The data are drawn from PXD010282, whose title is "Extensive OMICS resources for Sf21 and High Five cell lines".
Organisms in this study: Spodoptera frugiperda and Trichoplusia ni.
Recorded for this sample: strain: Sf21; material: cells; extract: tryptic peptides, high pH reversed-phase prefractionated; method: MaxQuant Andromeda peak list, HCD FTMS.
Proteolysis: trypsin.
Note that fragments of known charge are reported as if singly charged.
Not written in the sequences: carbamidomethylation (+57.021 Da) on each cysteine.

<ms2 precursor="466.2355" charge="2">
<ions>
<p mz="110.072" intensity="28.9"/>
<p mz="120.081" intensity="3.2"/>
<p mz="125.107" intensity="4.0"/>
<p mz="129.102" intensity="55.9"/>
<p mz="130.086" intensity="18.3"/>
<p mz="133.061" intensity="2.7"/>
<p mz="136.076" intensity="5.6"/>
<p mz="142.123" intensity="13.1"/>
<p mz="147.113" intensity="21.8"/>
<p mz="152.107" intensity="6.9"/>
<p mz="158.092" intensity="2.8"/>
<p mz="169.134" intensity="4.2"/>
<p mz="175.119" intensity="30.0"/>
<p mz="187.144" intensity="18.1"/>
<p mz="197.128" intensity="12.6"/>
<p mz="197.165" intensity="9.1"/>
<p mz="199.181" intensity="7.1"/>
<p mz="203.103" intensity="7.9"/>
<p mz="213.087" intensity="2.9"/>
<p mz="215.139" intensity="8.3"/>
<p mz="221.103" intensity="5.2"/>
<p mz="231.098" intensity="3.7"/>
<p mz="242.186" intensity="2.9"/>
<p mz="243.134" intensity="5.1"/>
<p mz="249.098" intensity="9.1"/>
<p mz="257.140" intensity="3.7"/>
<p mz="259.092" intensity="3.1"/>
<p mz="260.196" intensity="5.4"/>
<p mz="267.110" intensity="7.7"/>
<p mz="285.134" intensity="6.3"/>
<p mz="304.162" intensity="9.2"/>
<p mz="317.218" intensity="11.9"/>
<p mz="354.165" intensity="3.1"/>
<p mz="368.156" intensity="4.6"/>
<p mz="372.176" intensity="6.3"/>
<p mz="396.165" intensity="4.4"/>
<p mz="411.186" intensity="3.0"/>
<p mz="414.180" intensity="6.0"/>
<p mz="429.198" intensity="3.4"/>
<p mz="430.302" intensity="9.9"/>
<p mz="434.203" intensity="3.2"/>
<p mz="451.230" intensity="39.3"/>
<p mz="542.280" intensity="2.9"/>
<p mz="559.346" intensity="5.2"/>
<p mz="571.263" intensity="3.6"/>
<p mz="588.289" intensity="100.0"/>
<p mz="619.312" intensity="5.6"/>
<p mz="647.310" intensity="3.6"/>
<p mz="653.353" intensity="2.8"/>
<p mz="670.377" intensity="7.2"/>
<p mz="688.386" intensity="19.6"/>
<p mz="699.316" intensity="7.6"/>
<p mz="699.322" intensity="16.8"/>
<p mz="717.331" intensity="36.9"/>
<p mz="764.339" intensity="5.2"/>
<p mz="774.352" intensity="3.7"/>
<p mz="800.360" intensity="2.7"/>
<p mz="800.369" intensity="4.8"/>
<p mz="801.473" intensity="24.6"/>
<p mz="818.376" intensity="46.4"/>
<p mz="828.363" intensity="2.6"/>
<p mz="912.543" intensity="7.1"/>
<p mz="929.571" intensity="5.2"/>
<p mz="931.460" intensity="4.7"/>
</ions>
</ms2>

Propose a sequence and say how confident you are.
LTEHFER, probability 99%

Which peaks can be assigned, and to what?
  588.289 y4
  818.376 y6
  451.230 y3
  717.331 y5
  175.119 y1
  110.072 imm(H)
  187.144 a2
  699.322 y5-H2O
  197.128 b2-H2O
  304.162 y2
  249.098 int EH-H2O
  215.139 b2
  203.103 int TE-CO
  267.110 int EH
  285.134 int HF
  414.180 int EHF
  800.369 y6-H2O
  931.460 precursor
  368.156 int TEH
  396.165 int EHF-H2O
  257.140 int HF-CO
  231.098 int TE
  571.263 y4-NH3
  120.081 imm(F)
  434.203 y3-NH3
  213.087 int TE-H2O
  158.092 y1-NH3

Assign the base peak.
The signal at m/z 588.289 corresponds to y4, namely the last 4 residues (HFER), charge 1+.